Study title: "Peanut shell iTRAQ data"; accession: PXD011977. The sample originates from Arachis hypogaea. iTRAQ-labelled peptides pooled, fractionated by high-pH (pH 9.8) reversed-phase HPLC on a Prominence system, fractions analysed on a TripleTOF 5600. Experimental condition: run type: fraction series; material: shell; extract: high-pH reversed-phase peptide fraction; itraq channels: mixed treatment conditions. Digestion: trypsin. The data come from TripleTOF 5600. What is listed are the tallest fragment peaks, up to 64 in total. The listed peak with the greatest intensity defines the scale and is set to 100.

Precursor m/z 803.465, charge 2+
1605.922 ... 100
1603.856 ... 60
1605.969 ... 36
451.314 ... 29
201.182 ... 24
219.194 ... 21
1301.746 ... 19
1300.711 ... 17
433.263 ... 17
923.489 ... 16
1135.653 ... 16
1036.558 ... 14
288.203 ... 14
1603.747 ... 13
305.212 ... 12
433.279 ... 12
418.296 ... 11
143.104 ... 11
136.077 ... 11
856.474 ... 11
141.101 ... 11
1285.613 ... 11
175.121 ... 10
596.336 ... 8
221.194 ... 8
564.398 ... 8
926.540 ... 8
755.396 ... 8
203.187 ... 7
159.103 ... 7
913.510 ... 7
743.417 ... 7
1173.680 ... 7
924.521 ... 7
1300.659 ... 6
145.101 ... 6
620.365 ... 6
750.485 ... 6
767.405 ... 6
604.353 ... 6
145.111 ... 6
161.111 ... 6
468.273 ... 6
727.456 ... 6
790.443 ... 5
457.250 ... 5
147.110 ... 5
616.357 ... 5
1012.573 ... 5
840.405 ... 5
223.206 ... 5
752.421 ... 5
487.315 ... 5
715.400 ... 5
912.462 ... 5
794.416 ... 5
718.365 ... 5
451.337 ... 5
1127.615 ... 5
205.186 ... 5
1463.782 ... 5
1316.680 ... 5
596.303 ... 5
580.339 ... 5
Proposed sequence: [iTRAQ8plex]-QYFLGLEK[iTRAQ8plex] (90%)
PTMs: an iTRAQ 8-plex tag on the N-terminus and an iTRAQ 8-plex tag on K8
Chemical formula: C62[13C]14H120N16[15N]2O19
Theoretical neutral mass: 1604.9388 Da
Matched intensity: 15%
Bond coverage: 6 of 7
Organism: Arachis hypogaea
Observed mass: 1604.915 Da
Order not fixed by the main ion series: L6-E7
Matched peaks:
1605.922 ... 100 [unknown]
1603.856 ... 60 [unknown]
1605.969 ... 36 [unknown]
451.314 ... 29 [y1]
201.182 ... 24 [unknown]
219.194 ... 21 [unknown]
1301.746 ... 19 [unknown]
1300.711 ... 17 [unknown]
433.263 ... 17 [unknown]
923.489 ... 16 [unknown]
1135.653 ... 16 [unknown]
1036.558 ... 14 [unknown]
288.203 ... 14 [unknown]
1603.747 ... 13 [unknown]
305.212 ... 12 [intact tag]
433.279 ... 12 [b1]
418.296 ... 11 [unknown]
143.104 ... 11 [unknown]
136.077 ... 11 [imm(Y)]
856.474 ... 11 [b4]
141.101 ... 11 [unknown]
1285.613 ... 11 [unknown]
175.121 ... 10 [unknown]
596.336 ... 8 [b2]
221.194 ... 8 [unknown]
564.398 ... 8 [unknown]
926.540 ... 8 [unknown]
755.396 ... 8 [unknown]
203.187 ... 7 [unknown]
159.103 ... 7 [unknown]
913.510 ... 7 [b5]
743.417 ... 7 [b3]
1173.680 ... 7 [y7]
924.521 ... 7 [unknown]
1300.659 ... 6 [unknown]
145.101 ... 6 [unknown]
620.365 ... 6 [unknown]
750.485 ... 6 [unknown]
767.405 ... 6 [unknown]
604.353 ... 6 [unknown]
145.111 ... 6 [unknown]
161.111 ... 6 [unknown]
468.273 ... 6 [unknown]
727.456 ... 6 [unknown]
790.443 ... 5 [unknown]
457.250 ... 5 [unknown]
147.110 ... 5 [unknown]
616.357 ... 5 [unknown]
1012.573 ... 5 [unknown]
840.405 ... 5 [unknown]
223.206 ... 5 [unknown]
752.421 ... 5 [unknown]
487.315 ... 5 [unknown]
715.400 ... 5 [a3]
912.462 ... 5 [unknown]
794.416 ... 5 [unknown]
718.365 ... 5 [unknown]
451.337 ... 5 [unknown]
1127.615 ... 5 [unknown]
205.186 ... 5 [unknown]
1463.782 ... 5 [unknown]
1316.680 ... 5 [unknown]
596.303 ... 5 [unknown]
580.339 ... 5 [unknown]